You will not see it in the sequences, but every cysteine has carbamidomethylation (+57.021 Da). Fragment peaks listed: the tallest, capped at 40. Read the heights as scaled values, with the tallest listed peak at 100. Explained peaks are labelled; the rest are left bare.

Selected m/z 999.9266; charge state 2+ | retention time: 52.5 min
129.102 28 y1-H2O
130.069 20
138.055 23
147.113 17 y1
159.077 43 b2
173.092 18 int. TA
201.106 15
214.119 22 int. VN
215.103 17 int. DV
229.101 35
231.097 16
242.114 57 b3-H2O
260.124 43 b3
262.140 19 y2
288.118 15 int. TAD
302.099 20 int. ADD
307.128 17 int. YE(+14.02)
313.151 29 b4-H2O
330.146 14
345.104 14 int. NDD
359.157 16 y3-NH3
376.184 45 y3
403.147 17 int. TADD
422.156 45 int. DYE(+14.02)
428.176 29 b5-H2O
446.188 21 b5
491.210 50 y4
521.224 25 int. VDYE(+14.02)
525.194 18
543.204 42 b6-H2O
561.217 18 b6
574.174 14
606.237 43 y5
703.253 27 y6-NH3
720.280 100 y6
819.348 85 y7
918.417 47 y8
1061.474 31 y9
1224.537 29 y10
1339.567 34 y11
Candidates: {"TGTADDVDYE(+14.02)VVNDDNDK": "90%"}
Modified residues: methylation on E10; Molecular formula: C81H123N21O38; Error: +2.4 ppm; Intensity explained: 87%; Cleavages seen: 15 of 17; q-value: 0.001; Observed mass: 1997.839 Da; Residues whose order the peaks leave open: T1-G2, A4-D5

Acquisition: Biological source: Treponema denticola ATCC 35405. Sample conditions: strain: ATCC 35405. The digestion used trypsin. The instrument was Q Exactive, and the fragmentation method was HCD.